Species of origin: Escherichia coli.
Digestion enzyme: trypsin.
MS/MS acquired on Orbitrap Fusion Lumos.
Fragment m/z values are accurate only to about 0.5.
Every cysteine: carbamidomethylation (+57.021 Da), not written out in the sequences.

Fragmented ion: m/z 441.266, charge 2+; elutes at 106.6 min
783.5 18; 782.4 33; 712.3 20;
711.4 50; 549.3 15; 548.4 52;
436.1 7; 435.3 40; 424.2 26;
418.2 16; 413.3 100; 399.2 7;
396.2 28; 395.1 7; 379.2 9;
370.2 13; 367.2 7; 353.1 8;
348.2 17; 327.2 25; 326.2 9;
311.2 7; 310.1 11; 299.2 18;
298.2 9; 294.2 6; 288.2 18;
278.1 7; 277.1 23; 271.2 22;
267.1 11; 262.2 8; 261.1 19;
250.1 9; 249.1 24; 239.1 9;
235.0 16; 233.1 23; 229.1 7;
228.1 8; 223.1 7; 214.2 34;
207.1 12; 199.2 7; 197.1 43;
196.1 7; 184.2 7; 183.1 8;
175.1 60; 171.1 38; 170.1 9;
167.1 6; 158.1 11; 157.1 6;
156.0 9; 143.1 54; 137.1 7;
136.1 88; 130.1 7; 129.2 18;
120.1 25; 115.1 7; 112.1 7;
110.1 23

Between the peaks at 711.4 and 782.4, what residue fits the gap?
The spacing comes out at 71.0. That corresponds to alanine (A), residue mass 71.0.

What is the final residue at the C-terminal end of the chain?
Residue: arginine (R).

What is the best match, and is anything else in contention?
VAYLFLR
Reliability: high, 99%

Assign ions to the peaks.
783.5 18 y6 13C; 782.4 33 y6; 712.3 20 y5 13C;
711.4 50 y5; 549.3 15 y4 13C; 548.4 52 y4;
436.1 7 y3 13C; 435.3 40 y3; 424.2 26 ?;
418.2 16 y3-NH3; 413.3 100 ?; 399.2 7 ?;
396.2 28 ?; 395.1 7 ?; 379.2 9 ?;
370.2 13 ?; 367.2 7 ?; 353.1 8 ?;
348.2 17 ?; 327.2 25 ?; 326.2 9 ?;
311.2 7 ?; 310.1 11 ?; 299.2 18 ?;
298.2 9 ?; 294.2 6 ?; 288.2 18 y2;
278.1 7 ?; 277.1 23 ?; 271.2 22 y2-NH3;
267.1 11 ?; 262.2 8 ?; 261.1 19 ?;
250.1 9 ?; 249.1 24 ?; 239.1 9 ?;
235.0 16 ?; 233.1 23 ?; 229.1 7 ?;
228.1 8 ?; 223.1 7 ?; 214.2 34 ?;
207.1 12 ?; 199.2 7 ?; 197.1 43 ?;
196.1 7 ?; 184.2 7 ?; 183.1 8 ?;
175.1 60 y1; 171.1 38 b2; 170.1 9 ?;
167.1 6 ?; 158.1 11 y1-NH3; 157.1 6 ?;
156.0 9 ?; 143.1 54 a2; 137.1 7 ?;
136.1 88 imm. Y; 130.1 7 ?; 129.2 18 ?;
120.1 25 imm. F; 115.1 7 ?; 112.1 7 ?;
110.1 23 ?